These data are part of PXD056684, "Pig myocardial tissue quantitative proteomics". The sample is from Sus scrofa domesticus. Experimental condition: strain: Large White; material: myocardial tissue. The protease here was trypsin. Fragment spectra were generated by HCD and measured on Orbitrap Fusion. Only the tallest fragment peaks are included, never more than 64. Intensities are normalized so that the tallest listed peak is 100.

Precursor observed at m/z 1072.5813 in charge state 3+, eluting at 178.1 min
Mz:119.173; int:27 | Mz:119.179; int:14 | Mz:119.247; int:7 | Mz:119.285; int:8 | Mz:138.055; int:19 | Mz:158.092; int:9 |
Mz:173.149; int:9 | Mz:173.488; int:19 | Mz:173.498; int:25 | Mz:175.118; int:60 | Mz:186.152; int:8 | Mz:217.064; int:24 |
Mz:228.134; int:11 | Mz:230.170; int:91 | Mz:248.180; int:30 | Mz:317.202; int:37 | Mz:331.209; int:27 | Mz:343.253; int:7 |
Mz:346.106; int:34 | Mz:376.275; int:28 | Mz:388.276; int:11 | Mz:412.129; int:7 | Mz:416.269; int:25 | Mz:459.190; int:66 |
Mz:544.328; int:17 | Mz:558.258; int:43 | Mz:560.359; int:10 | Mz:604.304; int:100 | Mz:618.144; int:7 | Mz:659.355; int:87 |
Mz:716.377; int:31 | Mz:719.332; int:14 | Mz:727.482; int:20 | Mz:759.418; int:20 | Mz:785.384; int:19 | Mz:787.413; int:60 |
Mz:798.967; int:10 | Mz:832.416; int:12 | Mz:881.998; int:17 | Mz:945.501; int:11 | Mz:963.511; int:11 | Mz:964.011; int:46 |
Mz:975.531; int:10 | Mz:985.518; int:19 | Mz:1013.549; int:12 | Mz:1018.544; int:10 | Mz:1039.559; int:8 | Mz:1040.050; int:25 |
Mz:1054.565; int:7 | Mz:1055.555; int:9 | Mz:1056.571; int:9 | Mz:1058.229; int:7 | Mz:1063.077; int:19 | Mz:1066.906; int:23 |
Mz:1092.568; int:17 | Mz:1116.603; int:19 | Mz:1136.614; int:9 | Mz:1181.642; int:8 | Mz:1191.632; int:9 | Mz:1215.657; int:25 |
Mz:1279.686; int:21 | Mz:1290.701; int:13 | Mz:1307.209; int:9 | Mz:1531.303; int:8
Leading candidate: [TMT6plex]-SVQNGAPTPVSGEK[TMT6plex]DVVFLIDGSEGVR
P(correct): 99%
Close rivals: none in contention
Modifications: a TMT 6/10/11-plex tag on the N-terminus and a TMT 6/10/11-plex tag on K14
Elemental formula: C135[13C]8H233N35[15N]2O46
Monoisotopic mass: 3214.7240 Da
Error: -0.6 ppm
Backbone bonds with an ion: 17 of 26
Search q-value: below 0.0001
Precursor neutral mass: 3214.722 Da
Fragment annotation: y6 at 604.304, cleaved tag at 230.170, internal GEK[TMT6plex]D at 659.355, y1 at 175.118, b1 at 317.202, y3 at 331.209, b2 at 416.269, y21²⁺ at 1215.657, prec-NH3³⁺ at 1066.906, y23²⁺ at 1279.686, y19²⁺ at 1116.603, b3 at 544.328, y14²⁺ at 881.998, y10 at 1092.568, y7 at 719.332, y12 at 1290.701, y8 at 832.416, a2 at 388.276, y9 at 945.501, b15²⁺ at 963.511, y17²⁺ at 1018.544, y1-NH3 at 158.092, y11 at 1191.632